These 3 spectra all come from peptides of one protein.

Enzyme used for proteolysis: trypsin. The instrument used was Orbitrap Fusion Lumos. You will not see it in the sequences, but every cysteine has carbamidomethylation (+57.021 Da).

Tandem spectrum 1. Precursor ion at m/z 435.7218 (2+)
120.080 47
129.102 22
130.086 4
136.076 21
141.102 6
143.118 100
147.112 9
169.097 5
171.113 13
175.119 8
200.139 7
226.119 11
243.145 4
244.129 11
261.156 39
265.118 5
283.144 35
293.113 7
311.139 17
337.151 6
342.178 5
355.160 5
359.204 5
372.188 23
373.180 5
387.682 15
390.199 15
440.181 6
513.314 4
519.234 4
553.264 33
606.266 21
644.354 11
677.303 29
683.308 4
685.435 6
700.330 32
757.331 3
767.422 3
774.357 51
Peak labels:
immonium F 120.080
y1-H2O 129.102
y1-NH3 130.086
immonium Y 136.076
a2 143.118
y1 147.112
b2 171.113
y2-H2O 243.145
y2-NH3 244.129
y2 261.156
YE-CO internal 265.118
FY-CO internal 283.144
YE internal 293.113
FY internal 311.139
y3-H2O 372.188
y3 390.199
FYE internal 440.181
y4 553.264
y5-NH3 683.308
y5 700.330
Sequences that fit:
#1 GIFYENK [confident, 99%]

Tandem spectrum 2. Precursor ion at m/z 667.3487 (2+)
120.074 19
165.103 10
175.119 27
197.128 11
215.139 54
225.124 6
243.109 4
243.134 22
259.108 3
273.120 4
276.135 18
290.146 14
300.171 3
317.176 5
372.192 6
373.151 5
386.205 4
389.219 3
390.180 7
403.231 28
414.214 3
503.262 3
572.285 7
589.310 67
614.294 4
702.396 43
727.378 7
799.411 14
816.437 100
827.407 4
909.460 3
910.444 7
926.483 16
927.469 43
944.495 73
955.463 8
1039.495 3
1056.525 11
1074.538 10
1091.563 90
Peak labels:
y1 175.119
a2 215.139
b2-H2O 225.124
QN internal 243.109
b2 243.134
y2-NH3 273.120
FQ internal 276.135
y2 290.146
LW internal 300.171
b3-H2O 372.192
y3-NH3 386.205
LFQ internal 389.219
FQN internal 390.180
y3 403.231
NLW internal 414.214
LFQN internal 503.262
y4-NH3 572.285
y4 589.310
b5-H2O 614.294
y5 702.396
b6-H2O 727.378
y6-NH3 799.411
y6 816.437
y7-H2O 926.483
y7-NH3 927.469
y7 944.495
y8-NH3 1074.538
y8 1091.563
Sequences that fit:
#1 ELFQNLWLDR [confident, 99%]

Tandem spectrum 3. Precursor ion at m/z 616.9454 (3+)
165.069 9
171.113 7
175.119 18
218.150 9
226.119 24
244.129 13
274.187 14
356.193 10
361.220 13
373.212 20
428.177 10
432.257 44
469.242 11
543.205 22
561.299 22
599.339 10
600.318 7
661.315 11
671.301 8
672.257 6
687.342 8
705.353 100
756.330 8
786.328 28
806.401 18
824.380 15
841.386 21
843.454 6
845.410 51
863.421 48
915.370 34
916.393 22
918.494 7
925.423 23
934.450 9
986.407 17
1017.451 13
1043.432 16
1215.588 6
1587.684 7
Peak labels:
y1 175.119
b2-H2O 226.119
b2 244.129
y2 274.187
y3 361.220
DPQS internal 428.177
y4 432.257
b4 469.242
PQSDD internal 543.205
y5 561.299
b6 671.301
y7-H2O 687.342
y7 705.353
b7 786.328
y8 806.401
y9-H2O 845.410
y9 863.421
b8 915.370
b9 986.407
b10 1043.432
y16-H2O 1587.684
Sequences that fit:
#1 KDPQSDDEAGTSGEASVR [confident, 99%]

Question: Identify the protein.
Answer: Uncharacterized protein (g.24524, A0A1B6FXI1, Cuerna arida).

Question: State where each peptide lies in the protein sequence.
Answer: KDPQSDDEAGTSGEASVR (6-23), GIFYENK (171-177), ELFQNLWLDR (271-280).

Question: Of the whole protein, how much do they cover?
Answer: 35 of 710 residues; coverage 5%.